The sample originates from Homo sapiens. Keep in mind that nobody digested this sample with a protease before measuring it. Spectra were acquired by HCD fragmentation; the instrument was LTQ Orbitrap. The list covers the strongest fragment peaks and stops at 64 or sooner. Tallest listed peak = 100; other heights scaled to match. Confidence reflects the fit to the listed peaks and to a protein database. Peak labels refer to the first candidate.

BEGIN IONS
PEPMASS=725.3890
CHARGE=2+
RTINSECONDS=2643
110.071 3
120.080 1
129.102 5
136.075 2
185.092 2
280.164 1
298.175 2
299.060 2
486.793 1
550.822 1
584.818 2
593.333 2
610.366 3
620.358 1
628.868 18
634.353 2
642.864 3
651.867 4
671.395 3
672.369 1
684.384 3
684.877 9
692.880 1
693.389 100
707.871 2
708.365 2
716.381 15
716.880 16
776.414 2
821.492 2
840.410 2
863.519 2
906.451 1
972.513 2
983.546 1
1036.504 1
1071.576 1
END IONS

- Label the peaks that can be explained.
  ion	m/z
y7+	840.41
b2+	185.09
b3+	298.18
b6+	610.37
b8+	863.52
b11++	593.33
b12++	642.86
y7-CH4SO+	776.41
y9-NH3+	1036.50
b3-H2O+	280.16
b9-NH3+	983.55
b11-NH3++	584.82
b12-NH3++	634.35
prec-CH4SO++	693.39
prec-H2O++	716.38
prec-NH3++	716.88
Imm-H	110.07

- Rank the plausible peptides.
  PSIVGRPRHQGVM[Oxidation]
Probability correct: 0.99

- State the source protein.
  Actin, cytoplasmic 2 (ACTG1, P63261), residues 32 to 44; it is shared, with other genes numbering 5.

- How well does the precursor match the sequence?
  From the calculated m/z, 725.3908, an error of -2.5 ppm follows.

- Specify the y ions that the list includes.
  y7.